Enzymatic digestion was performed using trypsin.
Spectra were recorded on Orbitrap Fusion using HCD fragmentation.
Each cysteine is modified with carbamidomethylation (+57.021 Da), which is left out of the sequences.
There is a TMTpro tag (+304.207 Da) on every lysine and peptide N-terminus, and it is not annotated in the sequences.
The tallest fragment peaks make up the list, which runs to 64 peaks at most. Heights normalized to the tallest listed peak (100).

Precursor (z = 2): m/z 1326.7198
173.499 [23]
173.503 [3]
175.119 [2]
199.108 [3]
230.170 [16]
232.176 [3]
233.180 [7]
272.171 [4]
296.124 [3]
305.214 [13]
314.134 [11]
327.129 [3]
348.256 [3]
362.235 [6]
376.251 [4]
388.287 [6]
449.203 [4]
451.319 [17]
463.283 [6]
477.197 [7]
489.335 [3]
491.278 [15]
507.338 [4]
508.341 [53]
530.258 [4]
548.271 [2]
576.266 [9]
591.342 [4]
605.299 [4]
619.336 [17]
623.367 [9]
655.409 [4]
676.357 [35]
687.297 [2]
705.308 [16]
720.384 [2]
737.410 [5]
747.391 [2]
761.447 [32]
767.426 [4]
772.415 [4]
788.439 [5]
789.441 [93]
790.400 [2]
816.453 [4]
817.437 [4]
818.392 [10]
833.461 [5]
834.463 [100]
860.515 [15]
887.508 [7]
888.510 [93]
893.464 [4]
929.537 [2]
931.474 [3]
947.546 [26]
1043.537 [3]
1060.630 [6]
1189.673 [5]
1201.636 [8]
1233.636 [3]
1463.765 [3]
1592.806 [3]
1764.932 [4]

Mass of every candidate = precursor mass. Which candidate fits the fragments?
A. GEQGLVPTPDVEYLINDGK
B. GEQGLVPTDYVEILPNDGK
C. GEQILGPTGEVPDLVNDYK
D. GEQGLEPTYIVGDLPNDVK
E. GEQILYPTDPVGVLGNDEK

Candidate B. Matched b and y ions: 11 for A, 18 for B, 4 for C, 6 for D and 4 for E.

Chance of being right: 99%
Peak identities: 451.319: y1+, 508.341: y2+, 623.367: y3+, 737.410: y4+, 834.463: y5+, 947.546: y6+, 1060.630: y7+, 1189.673: y8+, 1764.932: y13+, 362.235: b1+, 491.278: b2+, 619.336: b3+, 676.357: b4+, 789.441: b5+, 888.510: b6+, 1201.636: b9+, 1463.765: b11+, 1592.806: b12+, 720.384: y4-NH3+, 816.453: y5-H2O+, 817.437: y5-NH3+, 929.537: y6-H2O+, 772.415: b5-NH3+, 463.283: a2+, 591.342: a3+, 761.447: a5+, 860.515: a6+, 199.108: internal PT, 296.124: internal PTD-H2O, 314.134: internal PTD, 327.129: internal PND, 477.197: internal PTDY, 576.266: internal PTDYV, 705.308: internal PTDYVE, 305.214: intact tag